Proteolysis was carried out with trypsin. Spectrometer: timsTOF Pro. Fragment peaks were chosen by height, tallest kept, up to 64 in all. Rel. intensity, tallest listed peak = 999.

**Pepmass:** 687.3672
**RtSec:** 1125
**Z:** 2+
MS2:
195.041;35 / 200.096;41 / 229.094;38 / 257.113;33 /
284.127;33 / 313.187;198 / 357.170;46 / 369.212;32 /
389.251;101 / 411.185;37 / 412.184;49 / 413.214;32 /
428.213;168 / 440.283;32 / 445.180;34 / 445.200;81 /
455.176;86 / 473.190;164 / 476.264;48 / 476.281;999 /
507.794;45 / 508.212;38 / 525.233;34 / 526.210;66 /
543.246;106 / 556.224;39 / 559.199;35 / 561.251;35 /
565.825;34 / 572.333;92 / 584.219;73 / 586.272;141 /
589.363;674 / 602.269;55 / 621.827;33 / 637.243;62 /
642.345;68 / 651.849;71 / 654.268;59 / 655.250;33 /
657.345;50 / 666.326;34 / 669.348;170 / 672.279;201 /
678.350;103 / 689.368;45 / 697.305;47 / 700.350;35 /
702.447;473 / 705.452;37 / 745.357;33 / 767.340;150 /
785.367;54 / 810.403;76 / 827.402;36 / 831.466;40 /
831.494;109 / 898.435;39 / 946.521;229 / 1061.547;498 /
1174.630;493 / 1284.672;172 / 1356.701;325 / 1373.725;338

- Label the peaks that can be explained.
  b3+ = 313.187, y3+ = 389.251, b4-NH3+ = 411.185, b4+ = 428.213, LDDE internal = 473.190, y4+ = 476.281, b5-H2O+ = 525.233, b5-NH3+ = 526.210, b5+ = 543.246, y5+ = 589.363, y11++ = 651.849, b6-H2O+ = 654.268, b6-NH3+ = 655.250, b6+ = 672.279, y6+ = 702.447, b7+ = 785.367, y7+ = 831.494, y8+ = 946.521, y9+ = 1061.547, y10+ = 1174.630, y11-H2O+ = 1284.672, parent+ = 1373.725

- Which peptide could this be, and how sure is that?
  AQLDDELISTIR
P(correct): 0.99
Lower-ranked matches: nothing close